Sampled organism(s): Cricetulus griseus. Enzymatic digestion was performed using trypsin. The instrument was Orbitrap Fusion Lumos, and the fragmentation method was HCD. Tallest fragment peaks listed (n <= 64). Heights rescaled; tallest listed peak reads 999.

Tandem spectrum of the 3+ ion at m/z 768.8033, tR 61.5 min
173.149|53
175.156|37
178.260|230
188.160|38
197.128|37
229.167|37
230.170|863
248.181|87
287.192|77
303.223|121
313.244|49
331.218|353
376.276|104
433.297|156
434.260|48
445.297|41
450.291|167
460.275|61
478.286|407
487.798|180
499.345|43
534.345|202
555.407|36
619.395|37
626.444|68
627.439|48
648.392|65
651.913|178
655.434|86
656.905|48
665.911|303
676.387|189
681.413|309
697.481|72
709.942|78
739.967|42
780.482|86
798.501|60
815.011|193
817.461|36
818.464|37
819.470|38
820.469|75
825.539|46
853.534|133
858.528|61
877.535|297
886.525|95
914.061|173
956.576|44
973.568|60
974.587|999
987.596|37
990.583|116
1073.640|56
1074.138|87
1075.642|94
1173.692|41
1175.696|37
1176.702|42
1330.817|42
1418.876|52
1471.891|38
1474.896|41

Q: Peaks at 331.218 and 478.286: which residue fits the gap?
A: A difference of 147.068 is observed; it matches phenylalanine (F), residue mass 147.068.

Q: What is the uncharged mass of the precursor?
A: In daltons, 2303.388, from (m/z − 1.00728) × 3.

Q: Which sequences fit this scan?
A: {"[+229.1629]-TFPTPISK[+229.1629]PPVFTGK[+229.1629]": 0.99}

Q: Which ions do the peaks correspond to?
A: y1 at 376.276, y2 at 433.297, y3 at 534.345, y4 at 681.413, y5 at 780.482, y6 at 877.535, y7 at 974.587, y7++ at 487.798, y9 at 1418.876, y9++ at 709.942, y11++ at 815.011, y13++ at 914.061, y14++ at 987.596, b1 at 331.218, b2 at 478.286, b4 at 676.387, b6 at 886.525, b8 at 1330.817, b8++ at 665.911, y7-H2O at 956.576, b2-H2O at 460.275, b8-H2O++ at 656.905, a1 at 303.223, a2 at 450.291, a4 at 648.392, a6 at 858.528, int PV at 197.128, int SK[+229.1629] at 445.297, int PISK[+229.1629] at 655.434, int PTPISK[+229.1629] at 853.534, cleaved tag at 230.170

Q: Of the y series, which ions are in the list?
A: y1, y2, y3, y4, y5, y6, y7, y9, y11, y13 and y14.

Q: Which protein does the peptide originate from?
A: Dihydrolipoamide acetyltransferase component of pyruvate dehydrogenase complex (LOC100759869, A0A9J7F613), residues 320 to 334 (other genes whose proteins hold it: 1).